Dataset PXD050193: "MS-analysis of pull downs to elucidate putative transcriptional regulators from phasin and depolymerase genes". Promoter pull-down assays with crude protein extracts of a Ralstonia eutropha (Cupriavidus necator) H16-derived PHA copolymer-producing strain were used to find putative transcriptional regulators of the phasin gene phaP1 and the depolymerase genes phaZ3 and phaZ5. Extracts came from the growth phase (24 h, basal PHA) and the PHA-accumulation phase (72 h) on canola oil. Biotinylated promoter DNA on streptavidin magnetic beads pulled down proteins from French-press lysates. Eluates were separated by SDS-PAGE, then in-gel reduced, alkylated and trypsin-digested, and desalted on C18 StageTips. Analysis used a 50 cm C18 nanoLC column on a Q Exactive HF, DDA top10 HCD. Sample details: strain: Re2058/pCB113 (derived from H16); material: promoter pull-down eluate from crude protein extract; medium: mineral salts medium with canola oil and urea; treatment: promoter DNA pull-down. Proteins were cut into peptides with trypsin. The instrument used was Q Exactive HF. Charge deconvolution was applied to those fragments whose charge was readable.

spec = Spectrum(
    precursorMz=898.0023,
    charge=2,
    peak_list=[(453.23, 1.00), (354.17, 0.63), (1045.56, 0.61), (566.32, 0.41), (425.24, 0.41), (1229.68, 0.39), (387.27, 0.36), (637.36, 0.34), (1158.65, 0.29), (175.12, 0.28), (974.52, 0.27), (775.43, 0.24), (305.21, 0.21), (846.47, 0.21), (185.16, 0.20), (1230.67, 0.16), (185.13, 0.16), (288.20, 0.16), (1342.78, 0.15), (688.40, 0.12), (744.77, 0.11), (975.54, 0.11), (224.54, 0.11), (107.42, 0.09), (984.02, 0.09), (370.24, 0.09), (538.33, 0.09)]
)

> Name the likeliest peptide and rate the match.
1. (pyro)-QELVIALAQASSVDVLR | 0.99

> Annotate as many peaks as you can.
y1 at 175.12, y2 at 288.20, y3 at 387.27, y6 at 688.40, y7 at 775.43, y8 at 846.47, y9 at 974.52, y10 at 1045.56, y11 at 1158.65, y12 at 1229.68, y13 at 1342.78, b3 at 354.17, b4 at 453.23, b5 at 566.32, b6 at 637.36, y3-17 at 370.24, a4 at 425.24, a5 at 538.33, int(IA) at 185.13

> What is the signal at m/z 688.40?
Assignment for m/z 688.40: y6, i.e. the last 6 residues (SVDVLR), charge 1+.

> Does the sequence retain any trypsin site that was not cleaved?
No missed sites.